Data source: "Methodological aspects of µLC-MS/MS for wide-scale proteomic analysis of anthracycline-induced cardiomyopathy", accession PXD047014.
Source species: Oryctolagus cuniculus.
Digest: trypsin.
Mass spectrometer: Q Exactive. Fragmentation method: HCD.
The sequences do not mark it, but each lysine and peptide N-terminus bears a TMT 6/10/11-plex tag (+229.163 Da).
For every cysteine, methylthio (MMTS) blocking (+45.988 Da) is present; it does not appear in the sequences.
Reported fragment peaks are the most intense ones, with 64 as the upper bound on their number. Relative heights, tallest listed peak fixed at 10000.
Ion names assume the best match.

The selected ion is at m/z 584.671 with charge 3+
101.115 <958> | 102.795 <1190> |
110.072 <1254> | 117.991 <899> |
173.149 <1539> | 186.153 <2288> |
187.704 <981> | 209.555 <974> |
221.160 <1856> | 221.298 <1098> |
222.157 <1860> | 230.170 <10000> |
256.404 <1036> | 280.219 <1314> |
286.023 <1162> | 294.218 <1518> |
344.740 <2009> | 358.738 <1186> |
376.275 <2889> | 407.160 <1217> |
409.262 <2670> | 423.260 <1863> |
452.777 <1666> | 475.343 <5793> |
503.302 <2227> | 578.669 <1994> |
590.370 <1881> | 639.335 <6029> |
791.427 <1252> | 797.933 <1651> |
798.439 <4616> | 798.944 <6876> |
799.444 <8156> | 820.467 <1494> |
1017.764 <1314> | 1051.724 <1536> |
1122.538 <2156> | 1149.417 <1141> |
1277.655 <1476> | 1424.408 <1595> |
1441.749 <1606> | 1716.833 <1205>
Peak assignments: 230.170 -> intact tag | 294.218 -> b1^2+ | 358.738 -> b2^2+ | 376.275 -> y1 | 423.260 -> b3^2+ | 475.343 -> y2 | 578.669 -> prec-H2O^3+ | 590.370 -> y3 | 639.335 -> b7^2+ | 820.467 -> y5 | 1277.655 -> b7
Sequence: KEESTEDVK
Confidence: secure
Other possibilities: n/a
Modifications: only the fixed ones
Molecular formula: C67[13C]12H133N14[15N]3O26
Calculated monoisotopic mass: 1750.9921 Da
Share of listed intensity explained: 37%
From protein: peptidylprolyl isomerase (FKBP7, G1TZ31)
Organism: Oryctolagus cuniculus
Neutral mass: 1750.991 Da
Residues the ladder does not order: T5-E6